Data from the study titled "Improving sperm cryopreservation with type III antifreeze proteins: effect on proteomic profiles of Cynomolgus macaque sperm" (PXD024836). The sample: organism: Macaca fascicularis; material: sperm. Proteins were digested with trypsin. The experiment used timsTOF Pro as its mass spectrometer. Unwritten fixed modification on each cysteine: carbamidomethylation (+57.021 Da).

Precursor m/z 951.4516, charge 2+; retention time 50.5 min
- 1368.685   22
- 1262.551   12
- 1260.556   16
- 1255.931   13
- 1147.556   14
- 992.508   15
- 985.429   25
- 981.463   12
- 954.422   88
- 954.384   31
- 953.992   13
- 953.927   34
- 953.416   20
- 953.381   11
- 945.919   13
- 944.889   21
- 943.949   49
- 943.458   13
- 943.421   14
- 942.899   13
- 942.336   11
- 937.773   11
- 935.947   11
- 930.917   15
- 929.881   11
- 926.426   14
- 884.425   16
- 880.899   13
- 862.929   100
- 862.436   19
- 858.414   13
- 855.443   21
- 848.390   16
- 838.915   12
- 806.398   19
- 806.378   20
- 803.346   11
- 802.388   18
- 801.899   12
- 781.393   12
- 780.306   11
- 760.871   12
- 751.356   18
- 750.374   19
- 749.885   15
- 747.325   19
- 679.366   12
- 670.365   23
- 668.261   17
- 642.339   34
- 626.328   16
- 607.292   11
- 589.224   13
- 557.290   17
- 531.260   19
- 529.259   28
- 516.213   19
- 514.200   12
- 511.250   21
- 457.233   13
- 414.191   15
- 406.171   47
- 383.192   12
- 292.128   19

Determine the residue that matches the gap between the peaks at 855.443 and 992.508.
Taking the difference yields 137.065, in agreement with histidine (H), residue mass 137.059.

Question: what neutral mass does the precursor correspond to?
1900.889 Da [(m/z − 1.00728) × 2].

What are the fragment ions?
y2+ +LC (292.128) | y3+ +N (406.171) | y7+ (747.325) | y11+ (1260.556) | y13++ +QI (751.356) | y14++ +T (801.899) | y15++ +L (858.414) | b5+ (529.259) | b6+ +I (642.339) | b8+ +NV (855.443) | b9+ +H (992.508) | b13+ (1368.685) | b16++ +QNL (862.436) | b4-H2O+ (383.192) | b5-H2O+ (511.250) | int(TQIN) (457.233)

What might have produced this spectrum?
DALTQINVHYGGVQNLC [confident, 99%]

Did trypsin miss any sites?
No missed sites.

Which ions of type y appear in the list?
y2, y3, y7, y11, y13, y14 and y15.

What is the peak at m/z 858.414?
The peak at m/z 858.414 is the ion y15++, which here means the last 15 residues (LTQINVHYGGVQNLC), charge 2+.